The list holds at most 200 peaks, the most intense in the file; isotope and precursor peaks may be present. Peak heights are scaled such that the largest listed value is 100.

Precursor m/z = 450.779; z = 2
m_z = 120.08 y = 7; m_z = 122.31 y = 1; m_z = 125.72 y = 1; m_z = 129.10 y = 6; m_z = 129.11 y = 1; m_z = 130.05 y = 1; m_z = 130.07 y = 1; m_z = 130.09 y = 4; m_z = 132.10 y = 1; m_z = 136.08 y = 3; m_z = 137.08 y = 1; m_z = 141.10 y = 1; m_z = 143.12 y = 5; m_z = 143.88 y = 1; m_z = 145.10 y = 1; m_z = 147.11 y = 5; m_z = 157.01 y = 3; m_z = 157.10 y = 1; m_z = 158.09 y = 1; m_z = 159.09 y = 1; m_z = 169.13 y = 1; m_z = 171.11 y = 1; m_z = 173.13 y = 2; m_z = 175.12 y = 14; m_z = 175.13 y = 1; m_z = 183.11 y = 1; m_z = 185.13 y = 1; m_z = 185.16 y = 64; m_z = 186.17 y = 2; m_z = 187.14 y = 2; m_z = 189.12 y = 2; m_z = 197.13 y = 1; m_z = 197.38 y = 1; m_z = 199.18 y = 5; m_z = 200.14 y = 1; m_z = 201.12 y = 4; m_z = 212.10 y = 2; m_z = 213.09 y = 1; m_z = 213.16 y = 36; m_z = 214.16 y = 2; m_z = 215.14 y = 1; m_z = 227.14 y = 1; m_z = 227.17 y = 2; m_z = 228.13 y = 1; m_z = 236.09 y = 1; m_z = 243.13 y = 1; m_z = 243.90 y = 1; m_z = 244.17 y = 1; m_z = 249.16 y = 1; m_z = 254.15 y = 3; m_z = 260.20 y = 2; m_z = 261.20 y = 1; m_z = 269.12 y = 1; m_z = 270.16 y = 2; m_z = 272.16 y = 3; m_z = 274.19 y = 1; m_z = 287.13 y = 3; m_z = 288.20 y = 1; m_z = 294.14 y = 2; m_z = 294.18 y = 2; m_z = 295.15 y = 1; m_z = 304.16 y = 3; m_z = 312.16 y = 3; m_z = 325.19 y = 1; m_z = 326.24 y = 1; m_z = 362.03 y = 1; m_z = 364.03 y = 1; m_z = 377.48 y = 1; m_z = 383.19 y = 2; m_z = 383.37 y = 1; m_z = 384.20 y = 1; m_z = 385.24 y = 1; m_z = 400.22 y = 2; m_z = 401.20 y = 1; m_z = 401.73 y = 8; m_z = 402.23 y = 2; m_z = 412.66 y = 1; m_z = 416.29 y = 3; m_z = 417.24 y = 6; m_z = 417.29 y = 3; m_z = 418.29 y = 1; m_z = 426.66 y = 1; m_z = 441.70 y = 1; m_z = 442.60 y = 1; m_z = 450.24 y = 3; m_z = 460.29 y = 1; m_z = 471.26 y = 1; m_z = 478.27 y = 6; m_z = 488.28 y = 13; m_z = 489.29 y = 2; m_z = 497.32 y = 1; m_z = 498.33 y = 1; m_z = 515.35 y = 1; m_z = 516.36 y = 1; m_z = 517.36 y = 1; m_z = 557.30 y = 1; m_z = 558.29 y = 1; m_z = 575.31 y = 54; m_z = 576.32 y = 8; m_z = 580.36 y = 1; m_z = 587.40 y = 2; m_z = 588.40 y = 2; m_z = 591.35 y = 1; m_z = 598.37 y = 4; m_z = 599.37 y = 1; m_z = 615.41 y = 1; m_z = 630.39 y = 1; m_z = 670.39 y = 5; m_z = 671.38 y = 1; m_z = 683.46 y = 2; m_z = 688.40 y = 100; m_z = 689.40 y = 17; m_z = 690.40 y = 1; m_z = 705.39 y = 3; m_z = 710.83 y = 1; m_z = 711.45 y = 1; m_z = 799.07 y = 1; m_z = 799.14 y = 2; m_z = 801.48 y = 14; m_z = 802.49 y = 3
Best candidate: VLLSALER (prob. 99%)
Modified residues: none
Calculated mass: 899.5440 Da
Explained intensity: 74%
Bonds covered: 7 of 7
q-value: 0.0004
Protein: C-1-tetrahydrofolate synthase, cytoplasmic (MTHFD1, P11586)
Taxon: Homo sapiens
Order taken from the database: none
Assignments: y1 175.12 | y2 304.16 | y3 417.24 | y4 488.28 | y5 575.31 | y6 688.40 | y7 801.48 | b2 213.16 | b3 326.24 | y1-NH3 158.09 | y2-NH3 287.13 | y3-NH3 400.22 | y4-NH3 471.26 | y5-H2O 557.30 | y5-NH3 558.29 | y6-H2O 670.39 | y6-NH3 671.38 | a2 185.16 | internal LS-CO 173.13 | internal LS-H2O 183.11 | internal AL 185.13 | internal LL-CO 199.18 | internal LS 201.12 | internal LE-CO 215.14 | internal LL 227.17 | internal LE 243.13 | internal LSA-H2O 254.15 | internal LSA 272.16 | internal LLSA 385.24 | internal SALE 401.20 | Imm-R 129.11 | a2 isotope 186.17 | b2 isotope 214.16 | y4 isotope 489.29 | y5 isotope 576.32 | y6 isotope 689.40 | y6 2nd isotope 690.40 | y7 isotope 802.49

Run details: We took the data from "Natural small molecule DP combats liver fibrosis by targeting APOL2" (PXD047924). Sample species: Homo sapiens. Recorded for this sample: strain: LX-2; material: hepatic stellate cells (live-cell labeling); comparison: 10 µM DP-PT probe versus no-probe control. Protease for the digest: trypsin. The instrument was Q Exactive, and the fragmentation method was HCD.